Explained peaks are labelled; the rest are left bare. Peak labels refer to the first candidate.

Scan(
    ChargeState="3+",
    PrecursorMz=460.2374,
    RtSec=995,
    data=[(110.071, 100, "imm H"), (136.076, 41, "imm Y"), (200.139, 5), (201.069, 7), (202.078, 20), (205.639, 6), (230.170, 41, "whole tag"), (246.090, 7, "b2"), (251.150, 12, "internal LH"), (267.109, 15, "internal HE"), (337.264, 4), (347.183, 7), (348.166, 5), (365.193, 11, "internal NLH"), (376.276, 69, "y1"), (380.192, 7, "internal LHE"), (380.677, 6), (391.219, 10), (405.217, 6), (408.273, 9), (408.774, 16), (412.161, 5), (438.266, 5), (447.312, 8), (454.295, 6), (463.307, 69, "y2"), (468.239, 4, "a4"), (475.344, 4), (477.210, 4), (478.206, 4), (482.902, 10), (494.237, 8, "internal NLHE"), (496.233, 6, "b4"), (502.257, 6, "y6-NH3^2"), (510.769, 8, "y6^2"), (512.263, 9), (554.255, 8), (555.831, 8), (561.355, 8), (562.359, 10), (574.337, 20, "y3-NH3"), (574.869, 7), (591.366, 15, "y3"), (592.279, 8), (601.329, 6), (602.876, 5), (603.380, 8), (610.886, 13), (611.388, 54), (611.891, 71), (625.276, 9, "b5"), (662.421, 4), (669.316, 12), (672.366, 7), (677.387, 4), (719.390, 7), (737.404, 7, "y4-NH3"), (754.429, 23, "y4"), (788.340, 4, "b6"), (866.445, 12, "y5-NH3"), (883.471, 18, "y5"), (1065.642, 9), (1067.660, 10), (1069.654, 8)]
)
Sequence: MNLHEYQSK(+229.16)
How sure: 99%
Elemental formula: C57[13C]4H96N15[15N]O18S; Calculated monoisotopic mass: 1377.6914 Da; Precursor mass error: -0.7 ppm; Share of listed intensity explained: 55%; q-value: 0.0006; Measured neutral mass: 1377.690 Da

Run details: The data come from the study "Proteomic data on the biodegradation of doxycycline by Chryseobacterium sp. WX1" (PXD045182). Sample: Chryseobacterium sp. P567. Experimental condition: strain: WX1; material: cells; time: 24 h; medium: doxycycline degradation medium. For digestion, trypsin was used. Tandem mass spectra were obtained on Orbitrap Exploris 480 by means of HCD fragmentation.